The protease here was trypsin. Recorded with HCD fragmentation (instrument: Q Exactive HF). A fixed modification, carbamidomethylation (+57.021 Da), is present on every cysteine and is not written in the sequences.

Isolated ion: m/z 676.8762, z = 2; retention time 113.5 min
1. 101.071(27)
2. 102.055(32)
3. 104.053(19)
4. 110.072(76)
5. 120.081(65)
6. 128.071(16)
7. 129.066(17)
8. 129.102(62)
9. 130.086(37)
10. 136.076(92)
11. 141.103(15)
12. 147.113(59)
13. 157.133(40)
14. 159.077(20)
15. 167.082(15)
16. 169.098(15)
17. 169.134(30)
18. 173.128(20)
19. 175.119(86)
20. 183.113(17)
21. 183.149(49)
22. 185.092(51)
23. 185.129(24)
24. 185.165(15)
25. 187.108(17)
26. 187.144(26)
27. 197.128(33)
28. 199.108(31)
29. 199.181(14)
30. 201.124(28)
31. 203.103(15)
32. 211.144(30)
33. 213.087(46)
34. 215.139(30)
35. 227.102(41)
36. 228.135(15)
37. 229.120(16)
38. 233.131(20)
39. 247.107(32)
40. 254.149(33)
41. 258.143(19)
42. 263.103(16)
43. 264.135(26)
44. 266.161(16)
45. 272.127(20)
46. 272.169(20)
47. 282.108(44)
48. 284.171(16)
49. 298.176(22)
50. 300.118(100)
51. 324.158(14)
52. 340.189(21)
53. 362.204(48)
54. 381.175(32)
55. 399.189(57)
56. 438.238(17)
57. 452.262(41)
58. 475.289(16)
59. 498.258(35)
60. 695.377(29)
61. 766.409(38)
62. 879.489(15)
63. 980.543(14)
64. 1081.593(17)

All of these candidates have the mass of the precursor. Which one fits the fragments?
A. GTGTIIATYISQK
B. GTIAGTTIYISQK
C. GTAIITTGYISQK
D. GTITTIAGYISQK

Pick D, GTITTIAGYISQK.

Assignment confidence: 0.99
Fragment ions: imm Q at 101.071; y1-H2O at 129.102; y1-NH3 at 130.086; imm Y at 136.076; y1 at 147.113; b2 at 159.077; b3-H2O at 254.149; y2-NH3 at 258.143; y3 at 362.204; y4 at 475.289; y6 at 695.377; y7 at 766.409; y8 at 879.489; y9 at 980.543; y10 at 1081.593